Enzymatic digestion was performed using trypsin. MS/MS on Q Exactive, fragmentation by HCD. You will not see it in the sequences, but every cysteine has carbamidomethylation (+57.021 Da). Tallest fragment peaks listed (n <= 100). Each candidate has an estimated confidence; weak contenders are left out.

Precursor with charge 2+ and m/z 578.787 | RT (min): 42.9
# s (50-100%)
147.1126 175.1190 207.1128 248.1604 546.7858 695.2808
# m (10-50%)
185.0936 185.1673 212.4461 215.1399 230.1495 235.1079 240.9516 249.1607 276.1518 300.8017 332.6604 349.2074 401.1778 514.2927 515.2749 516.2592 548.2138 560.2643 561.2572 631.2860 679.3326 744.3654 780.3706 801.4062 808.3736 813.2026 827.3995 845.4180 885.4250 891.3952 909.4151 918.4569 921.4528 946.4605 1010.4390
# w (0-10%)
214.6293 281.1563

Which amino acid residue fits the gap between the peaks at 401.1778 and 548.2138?
With a residue mass of 147.0354, methionine (M) with oxidation matches the gap of 147.0360.

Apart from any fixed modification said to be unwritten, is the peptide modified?
Yes, this peptide carries oxidation on M4.

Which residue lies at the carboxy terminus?
Lysine (K).

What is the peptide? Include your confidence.
REDM(ox)FITTK
P(correct): 0.99

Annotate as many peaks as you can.
  147.11 y1
  248.16 y2
  546.79 prec-64^2
  695.28 b5
  349.21 y3
  744.37 b6-64
  401.18 b3
  230.15 y2-18
  845.42 b7-64
  548.21 b4
  909.42 b7
  891.40 b7-18
  946.46 b8-64
  631.29 b5-64

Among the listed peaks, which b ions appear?
b3, b4, b5 and b7.

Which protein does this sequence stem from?
Aldo-keto reductase family 1, member C13 (Akr1c13, A0A8I6AD50), residues 124 to 132 (other genes whose proteins hold it: 5).

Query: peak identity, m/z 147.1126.
m/z 147.1126 is identified as y1, representing the last residue (K), charge 1+.